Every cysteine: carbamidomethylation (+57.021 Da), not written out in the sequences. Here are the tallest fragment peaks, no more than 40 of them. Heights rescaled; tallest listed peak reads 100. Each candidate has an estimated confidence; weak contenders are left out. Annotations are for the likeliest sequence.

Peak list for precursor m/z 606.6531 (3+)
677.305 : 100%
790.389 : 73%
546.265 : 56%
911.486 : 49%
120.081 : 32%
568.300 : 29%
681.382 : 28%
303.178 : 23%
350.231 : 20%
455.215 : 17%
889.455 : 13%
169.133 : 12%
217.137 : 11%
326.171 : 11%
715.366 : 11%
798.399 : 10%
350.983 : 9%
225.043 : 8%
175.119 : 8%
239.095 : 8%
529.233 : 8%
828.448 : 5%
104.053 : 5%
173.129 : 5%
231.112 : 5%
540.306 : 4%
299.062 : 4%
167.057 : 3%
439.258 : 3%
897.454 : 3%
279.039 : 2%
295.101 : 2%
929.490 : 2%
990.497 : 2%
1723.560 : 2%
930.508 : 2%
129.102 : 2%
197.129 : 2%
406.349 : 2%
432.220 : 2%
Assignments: y1 +R at 175.119, y2 +Q at 303.178, y3 +E at 432.220, y4 +N at 546.265, y5 +M at 677.305, y6 +L at 790.389, y7 +V at 889.455, y8 +T at 990.497, b4 at 439.258, b5 +E at 568.300, b6 +L at 681.382, b7 +F at 828.448, b8 +T at 929.490, y4-17 at 529.233, b8-18 at 911.486, a5 at 540.306, PV-28 internal at 169.133, PV internal at 197.129, PVE internal at 326.171, PVEE internal at 455.215, PVEELF internal at 715.366, immonium M at 104.053, immonium F at 120.081
Proposed peptide: IPVEELFTVLMNEQR, probability 99%
Mods: none | Molecular formula: C81H132N20O25S | Backbone bonds with an ion: 11 of 14 | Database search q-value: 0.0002 | Protein's organism: Trypanosoma brucei | Measured neutral mass: 1816.937 Da | Order taken from the database: I1-E4

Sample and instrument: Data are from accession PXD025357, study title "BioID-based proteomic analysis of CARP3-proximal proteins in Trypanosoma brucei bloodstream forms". The biological material was derived from Trypanosoma brucei. Sample details: material: cells; time: bloodstream form. enzyme=trypsin. Tandem mass spectra were obtained on Q Exactive. Processing: isotope clusters collapsed and converted to charge 1; other peaks left as measured.